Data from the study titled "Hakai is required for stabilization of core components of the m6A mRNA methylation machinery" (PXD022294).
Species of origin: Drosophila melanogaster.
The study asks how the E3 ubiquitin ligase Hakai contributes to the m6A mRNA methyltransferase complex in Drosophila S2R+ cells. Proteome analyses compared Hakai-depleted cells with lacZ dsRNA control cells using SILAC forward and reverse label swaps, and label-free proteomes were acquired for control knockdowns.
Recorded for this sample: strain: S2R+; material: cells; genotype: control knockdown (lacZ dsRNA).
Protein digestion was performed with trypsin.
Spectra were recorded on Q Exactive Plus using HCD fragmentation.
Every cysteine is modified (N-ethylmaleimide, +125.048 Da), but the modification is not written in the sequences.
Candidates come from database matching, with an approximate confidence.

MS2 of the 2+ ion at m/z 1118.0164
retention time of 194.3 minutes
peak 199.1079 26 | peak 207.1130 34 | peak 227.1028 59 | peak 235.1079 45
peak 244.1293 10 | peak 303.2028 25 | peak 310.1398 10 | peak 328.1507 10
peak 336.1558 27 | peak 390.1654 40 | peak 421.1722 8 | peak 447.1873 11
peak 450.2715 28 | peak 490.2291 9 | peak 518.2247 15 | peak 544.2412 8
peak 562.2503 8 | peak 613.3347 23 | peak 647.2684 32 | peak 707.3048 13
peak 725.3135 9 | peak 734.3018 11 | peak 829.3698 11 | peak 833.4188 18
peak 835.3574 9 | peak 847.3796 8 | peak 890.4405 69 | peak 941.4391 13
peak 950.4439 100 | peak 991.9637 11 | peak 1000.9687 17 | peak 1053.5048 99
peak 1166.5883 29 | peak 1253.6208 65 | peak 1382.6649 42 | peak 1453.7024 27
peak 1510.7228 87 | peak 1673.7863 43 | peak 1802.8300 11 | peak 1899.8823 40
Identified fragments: y17++ 950.4439 | y9 1053.5048 | y14 1510.7228 | y8 890.4405 | y11 1253.6208 | int PE 227.1028 | b2 235.1079 | y15 1673.7863 | y12 1382.6649 | y17 1899.8823 | int PEY 390.1654 | a2 207.1130 | int PEYGAE 647.2684 | y10 1166.5883 | y4 450.2715 | y13 1453.7024 | b3 336.1558 | int TP 199.1079 | y3 303.2028 | y5 613.3347 | y7 833.4188 | y18++ 1000.9687 | int PEYGA 518.2247 | b6-H2O 707.3048 | y17-H2O++ 941.4391 | y16 1802.8300 | int PEYG 447.1873 | y18-H2O++ 991.9637 | int TPE-H2O 310.1398 | int TPE 328.1507 | b6 725.3135 | b8-H2O 835.3574 | b5-H2O 544.2412 | b5 562.2503 | int EYGA 421.1722
Ranked matches: {"SFTPEYGAESIYGGYYFGVK": "99%"}
Modifications: none; Monoisotopic mass: 2234.0208 Da; Mass error: -1.1 ppm; Matched intensity: 96%; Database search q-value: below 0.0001; Precursor neutral mass: 2234.018 Da; Order taken from the database: S1-F2, G14-Y15, G18-K20